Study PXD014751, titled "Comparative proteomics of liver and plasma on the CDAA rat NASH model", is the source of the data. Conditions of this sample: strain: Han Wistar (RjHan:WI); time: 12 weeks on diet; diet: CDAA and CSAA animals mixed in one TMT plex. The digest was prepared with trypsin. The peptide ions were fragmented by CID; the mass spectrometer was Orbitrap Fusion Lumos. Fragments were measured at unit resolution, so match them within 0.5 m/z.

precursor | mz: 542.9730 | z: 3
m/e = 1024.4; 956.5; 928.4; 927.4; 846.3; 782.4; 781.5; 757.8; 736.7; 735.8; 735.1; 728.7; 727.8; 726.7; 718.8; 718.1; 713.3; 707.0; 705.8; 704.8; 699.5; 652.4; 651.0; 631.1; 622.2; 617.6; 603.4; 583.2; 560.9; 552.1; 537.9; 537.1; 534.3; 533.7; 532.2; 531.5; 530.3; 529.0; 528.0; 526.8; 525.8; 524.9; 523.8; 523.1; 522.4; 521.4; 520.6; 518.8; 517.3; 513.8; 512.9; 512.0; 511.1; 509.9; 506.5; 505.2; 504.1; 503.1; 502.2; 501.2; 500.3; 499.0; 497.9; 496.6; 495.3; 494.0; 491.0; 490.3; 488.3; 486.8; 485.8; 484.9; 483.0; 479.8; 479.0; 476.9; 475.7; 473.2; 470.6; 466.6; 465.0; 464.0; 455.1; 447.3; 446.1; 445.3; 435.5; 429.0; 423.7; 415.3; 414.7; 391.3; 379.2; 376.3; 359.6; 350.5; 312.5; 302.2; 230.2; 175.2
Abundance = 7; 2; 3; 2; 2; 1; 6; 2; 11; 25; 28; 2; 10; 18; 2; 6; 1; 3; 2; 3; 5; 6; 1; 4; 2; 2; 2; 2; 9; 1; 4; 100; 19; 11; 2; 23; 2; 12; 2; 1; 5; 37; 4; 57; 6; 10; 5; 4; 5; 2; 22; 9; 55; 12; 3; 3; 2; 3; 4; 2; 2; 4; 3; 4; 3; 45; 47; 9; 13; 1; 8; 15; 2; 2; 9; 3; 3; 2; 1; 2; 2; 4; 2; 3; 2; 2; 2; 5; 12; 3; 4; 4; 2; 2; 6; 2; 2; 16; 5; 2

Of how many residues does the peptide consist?
Residues: 9.

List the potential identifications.
[TMT6plex]-HREEQDK[TMT6plex]AR
Estimated confidence: 99%

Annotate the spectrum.
y(3)++ at 302.2 | b(4)++ at 391.3 | y(5)++ at 423.7 | b(8)+++ at 484.9 | y(6)++ at 488.3 | a(2) at 495.3 | b(6)++ at 512.9 | b(2) at 523.1 | precursor-H2O+++ at 537.1 | b(3) at 652.4 | b(8)++ at 726.7 | b(4) at 781.5 | b(4) isotope at 782.4 | b(6) at 1024.4

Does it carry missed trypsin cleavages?
The peptide has 2, after R2 and K7.

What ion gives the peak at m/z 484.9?
The identity of the m/z 484.9 peak is b(8)+++: the first 8 residues (HREEQDKA), charge 3+.

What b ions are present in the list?
b2, b3, b4, b6 and b8.